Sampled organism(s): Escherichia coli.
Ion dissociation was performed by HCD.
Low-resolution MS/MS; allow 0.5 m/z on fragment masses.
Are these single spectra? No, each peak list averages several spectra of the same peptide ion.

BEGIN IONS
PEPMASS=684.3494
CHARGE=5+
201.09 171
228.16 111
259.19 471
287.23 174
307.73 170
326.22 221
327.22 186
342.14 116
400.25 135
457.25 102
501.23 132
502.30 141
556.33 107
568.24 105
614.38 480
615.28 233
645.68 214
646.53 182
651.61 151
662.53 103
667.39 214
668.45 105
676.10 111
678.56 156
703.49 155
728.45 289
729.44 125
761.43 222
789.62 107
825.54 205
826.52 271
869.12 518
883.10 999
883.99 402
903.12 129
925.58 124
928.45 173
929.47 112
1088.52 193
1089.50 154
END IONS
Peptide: GTSVYFPSQVIPMLPEVLSNGLC(+57.02)SLNPQVDR
Conf.: 60%
Other possibilities: none of these - 40%
Ions assigned:
mz,ion
228.16,b3-H2O
259.19,y4(2+)
307.73,y5(2+)
614.38,y5
615.28,y5 iso1
728.45,y6
729.44,y6 iso1
928.45,y8
929.47,y8 iso1
1088.52,y9
1089.50,y9 iso1